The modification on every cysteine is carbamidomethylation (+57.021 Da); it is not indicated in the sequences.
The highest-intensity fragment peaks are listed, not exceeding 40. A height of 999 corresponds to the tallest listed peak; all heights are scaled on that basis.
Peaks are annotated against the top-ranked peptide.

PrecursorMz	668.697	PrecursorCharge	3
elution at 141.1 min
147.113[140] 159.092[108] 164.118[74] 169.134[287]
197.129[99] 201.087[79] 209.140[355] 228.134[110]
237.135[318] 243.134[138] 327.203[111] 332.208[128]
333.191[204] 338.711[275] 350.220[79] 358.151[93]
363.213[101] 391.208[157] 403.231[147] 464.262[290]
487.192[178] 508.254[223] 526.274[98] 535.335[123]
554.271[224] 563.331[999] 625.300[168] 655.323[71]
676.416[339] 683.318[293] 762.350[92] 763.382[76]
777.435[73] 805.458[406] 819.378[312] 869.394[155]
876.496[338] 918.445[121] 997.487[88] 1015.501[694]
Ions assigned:
147.11: y1
159.09: Imm-W
169.13: internal-PV-CO
197.13: internal-PV
201.09: internal-EA
209.14: a2
228.13: internal-LN
237.14: b2
243.13: internal-LE
327.20: internal-VLN
332.21: b3-H2O
333.19: y2
338.71: b6 2+
350.22: b3
358.15: internal-GHY
391.21: internal-PVGH
403.23: b7 2+
464.26: b4
487.19: internal-GHYE
508.25: y8 2+
535.34: a5
554.27: internal-PVGHY
563.33: b5
625.30: y4
676.42: b6
683.32: internal-PVGHYE
762.35: y5
805.46: b7
819.38: y6
876.50: b8
918.45: y7
997.49: y8-H2O
1015.50: y8
Shortlist: {"HVLNVLEALPVGHYEWK": "very high"}
Modifications: none
Theoretical neutral mass: 2003.0629 Da
Matched intensity: 92%
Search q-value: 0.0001
Species: Caenorhabditis elegans
Observed mass: 2003.069 Da
Stretches of unproven order: H1-V2, Y14-E15

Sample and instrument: The study covers Caenorhabditis elegans and Homo sapiens. For digestion, trypsin was used. Mass spectrometer Q Exactive HF, fragmentation HCD.